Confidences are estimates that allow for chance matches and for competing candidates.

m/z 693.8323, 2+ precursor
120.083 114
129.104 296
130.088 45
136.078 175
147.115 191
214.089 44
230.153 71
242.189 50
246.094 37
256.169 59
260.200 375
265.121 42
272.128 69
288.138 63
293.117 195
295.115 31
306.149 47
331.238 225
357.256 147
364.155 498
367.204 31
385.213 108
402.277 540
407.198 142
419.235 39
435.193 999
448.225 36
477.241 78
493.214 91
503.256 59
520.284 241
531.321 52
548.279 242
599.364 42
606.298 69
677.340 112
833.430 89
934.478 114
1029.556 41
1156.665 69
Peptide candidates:
1. ASFM[Oxidation]TGVALGC[Carbamidomethyl]EK [0.99]
Calculated monoisotopic mass: 1385.6319 Da
Precursor mass error: +13.1 ppm
Explained intensity: 21%
Bond coverage: 7 of 12
Fragment annotation:
| m/z | ion |
|---|---|
| 120.083 | Imm-F |
| 129.104 | y1-H2O |
| 130.088 | y1-NH3 |
| 147.115 | y1 |
| 288.138 | b3-H2O |
| 306.149 | b3 |
| 493.214 | y4 |
| 606.298 | y5 |
| 677.340 | y6 |
| 833.430 | y8 |
| 934.478 | y9 |

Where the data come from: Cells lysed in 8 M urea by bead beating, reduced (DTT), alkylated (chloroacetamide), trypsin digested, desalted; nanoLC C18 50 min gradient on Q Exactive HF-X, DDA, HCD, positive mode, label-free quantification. The sample: material: bacterial cells; medium: meat simulation medium; time: exponential growth phase. The sample was digested using trypsin. Measured on Q Exactive HF-X (HCD).